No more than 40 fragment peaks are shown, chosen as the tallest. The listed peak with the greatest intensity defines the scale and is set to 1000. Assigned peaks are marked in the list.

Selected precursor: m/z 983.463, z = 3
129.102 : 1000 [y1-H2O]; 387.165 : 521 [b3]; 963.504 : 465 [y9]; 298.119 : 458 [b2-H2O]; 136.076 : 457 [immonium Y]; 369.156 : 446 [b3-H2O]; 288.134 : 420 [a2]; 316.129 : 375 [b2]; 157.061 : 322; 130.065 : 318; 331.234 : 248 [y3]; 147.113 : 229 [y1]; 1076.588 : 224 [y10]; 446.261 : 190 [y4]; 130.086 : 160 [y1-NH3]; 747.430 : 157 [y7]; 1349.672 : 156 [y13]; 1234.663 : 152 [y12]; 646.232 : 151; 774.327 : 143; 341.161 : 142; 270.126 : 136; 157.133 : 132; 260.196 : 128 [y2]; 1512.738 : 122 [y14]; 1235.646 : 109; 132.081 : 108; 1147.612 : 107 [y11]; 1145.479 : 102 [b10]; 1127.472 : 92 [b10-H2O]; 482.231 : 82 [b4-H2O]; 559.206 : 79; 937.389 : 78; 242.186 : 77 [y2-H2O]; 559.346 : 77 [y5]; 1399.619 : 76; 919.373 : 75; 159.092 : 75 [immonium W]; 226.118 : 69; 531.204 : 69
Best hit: EWAIKDGDDDKYYDSALSESTLDALK
Probability: 99%
Elemental formula: C129H194N30O49
Share of listed intensity explained: 76%
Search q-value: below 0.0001

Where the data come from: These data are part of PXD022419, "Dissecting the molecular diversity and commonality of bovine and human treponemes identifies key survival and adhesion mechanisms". Conditions of this sample: material: cell pellet. Digest: trypsin. Acquisition was done on Q Exactive.